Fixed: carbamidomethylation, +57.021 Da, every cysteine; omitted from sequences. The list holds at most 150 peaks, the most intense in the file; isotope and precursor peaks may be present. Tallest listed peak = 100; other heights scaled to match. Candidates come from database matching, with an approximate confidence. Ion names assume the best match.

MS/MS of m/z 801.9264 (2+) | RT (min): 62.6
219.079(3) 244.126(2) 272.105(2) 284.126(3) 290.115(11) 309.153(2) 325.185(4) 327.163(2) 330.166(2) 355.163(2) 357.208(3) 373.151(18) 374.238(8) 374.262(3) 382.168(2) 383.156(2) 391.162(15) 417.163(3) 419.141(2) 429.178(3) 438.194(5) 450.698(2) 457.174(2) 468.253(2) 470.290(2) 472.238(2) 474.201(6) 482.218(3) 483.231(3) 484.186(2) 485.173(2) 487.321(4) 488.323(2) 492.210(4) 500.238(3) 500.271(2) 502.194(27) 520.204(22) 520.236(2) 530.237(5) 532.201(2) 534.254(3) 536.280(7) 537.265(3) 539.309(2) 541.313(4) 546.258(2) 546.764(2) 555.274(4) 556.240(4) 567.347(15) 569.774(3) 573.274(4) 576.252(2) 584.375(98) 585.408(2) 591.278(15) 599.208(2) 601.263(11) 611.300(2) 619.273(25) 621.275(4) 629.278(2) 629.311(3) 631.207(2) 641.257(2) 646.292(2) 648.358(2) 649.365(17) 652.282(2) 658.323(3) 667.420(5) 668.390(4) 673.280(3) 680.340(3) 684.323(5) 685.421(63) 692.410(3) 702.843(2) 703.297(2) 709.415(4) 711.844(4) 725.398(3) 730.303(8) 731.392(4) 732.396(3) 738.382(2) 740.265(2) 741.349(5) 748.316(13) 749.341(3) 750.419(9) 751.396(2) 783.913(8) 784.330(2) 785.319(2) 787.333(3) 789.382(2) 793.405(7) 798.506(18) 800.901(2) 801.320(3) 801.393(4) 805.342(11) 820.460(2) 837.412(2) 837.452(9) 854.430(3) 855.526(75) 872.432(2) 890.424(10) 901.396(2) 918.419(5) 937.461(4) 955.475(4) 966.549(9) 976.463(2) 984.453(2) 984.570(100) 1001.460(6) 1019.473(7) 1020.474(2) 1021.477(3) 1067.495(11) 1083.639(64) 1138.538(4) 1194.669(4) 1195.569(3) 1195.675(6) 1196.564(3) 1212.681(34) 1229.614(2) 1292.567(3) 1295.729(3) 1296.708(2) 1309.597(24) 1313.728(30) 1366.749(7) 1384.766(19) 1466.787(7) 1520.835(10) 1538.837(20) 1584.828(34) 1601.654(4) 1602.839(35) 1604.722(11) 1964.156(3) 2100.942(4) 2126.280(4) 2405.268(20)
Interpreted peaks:
  984.570 y9
  584.375 y5
  855.526 y8
  1083.639 y10
  685.421 y6
  1602.839 p
  1212.681 y11
  1313.728 y12
  502.194 b5-H2O
  619.273 b6
  520.204 b5
  1384.766 y13
  373.151 b4-H2O
  798.506 y7
  591.278 a6
  567.347 y5-NH3
  391.162 b4
  748.316 b7
  290.115 b3
  805.342 b8
  601.263 b6-H2O
  890.424 a9
  966.549 y9-H2O
  374.238 y3
  730.303 b7-H2O
  793.405 p-NH3^2
  1366.749 y13-H2O
  1019.473 b10
  1001.460 b10-H2O
  918.419 b9
  684.323 b7-CH4SO
  667.420 y6-H2O
  492.210 a5
  668.390 y6-NH3
  955.475 b10-CH4SO
  325.185 int. PLN
  555.274 b6-CH4SO
  487.321 y4
  1194.669 y11-H2O
  219.079 b2
  787.333 b8-H2O
  357.208 y3-NH3
  1295.729 y12-H2O
  488.323 y4+i
  1229.614 b12
  272.105 b3-H2O
  470.290 y4-NH3
  1296.708 y12-NH3
  1020.474 b10+i
  648.358 y12-H2O^2
  327.163 b4-CH4SO
  330.166 int. TEV
Matches: {"M[Oxidation]AATEVEGITPLNLK": "99%"}
Chemical formula: C69H119N17O24S | Monoisotopic mass: 1601.8335 Da | Precursor error: +3.0 ppm | Explained intensity: 67% | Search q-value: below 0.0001 | From protein: C3/C5 convertase (LOC106563698, A0A1S3L2E5) | Protein positions: 658-672

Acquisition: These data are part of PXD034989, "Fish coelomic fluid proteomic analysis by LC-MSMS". The digesting enzyme was trypsin. The spectra were recorded on timsTOF Pro.